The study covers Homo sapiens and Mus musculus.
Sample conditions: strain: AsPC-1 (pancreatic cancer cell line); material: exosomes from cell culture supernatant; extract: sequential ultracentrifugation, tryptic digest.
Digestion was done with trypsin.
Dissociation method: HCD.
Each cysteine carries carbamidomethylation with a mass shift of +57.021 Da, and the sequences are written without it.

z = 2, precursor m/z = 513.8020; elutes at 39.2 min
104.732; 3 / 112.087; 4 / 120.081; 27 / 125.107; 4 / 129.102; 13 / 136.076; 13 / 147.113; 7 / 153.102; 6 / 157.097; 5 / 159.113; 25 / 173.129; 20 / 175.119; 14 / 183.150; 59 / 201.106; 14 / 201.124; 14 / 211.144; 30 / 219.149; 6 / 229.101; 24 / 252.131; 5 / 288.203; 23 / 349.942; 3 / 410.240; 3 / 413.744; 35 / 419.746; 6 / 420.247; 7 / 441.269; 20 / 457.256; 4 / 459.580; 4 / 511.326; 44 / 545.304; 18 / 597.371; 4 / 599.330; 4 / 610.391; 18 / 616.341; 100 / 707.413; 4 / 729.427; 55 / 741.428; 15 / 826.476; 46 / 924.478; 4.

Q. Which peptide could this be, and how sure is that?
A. LSPLAQELR, probability 99%

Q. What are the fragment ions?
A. 175.119 (y1); 288.203 (y2); 545.304 (y4); 616.341 (y5); 729.427 (y6); 826.476 (y7); 413.744 (y7 2+); 457.256 (y8 2+); 201.124 (b2); 173.129 (a2); 183.150 (int. PL-CO); 211.144 (int. PL); 410.240 (int. PLAQ); 112.087 (Imm-R-NH3)

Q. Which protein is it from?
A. Apolipoprotein A-I (APOA1, P15497, Bos taurus), residues 164 to 172.

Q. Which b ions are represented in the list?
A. b2.

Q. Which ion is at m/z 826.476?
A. Ion y7 is the peak at m/z 826.476: the last 7 residues (PLAQELR), charge 1+.

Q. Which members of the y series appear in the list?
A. y1, y2, y4, y5, y6, y7 and y8.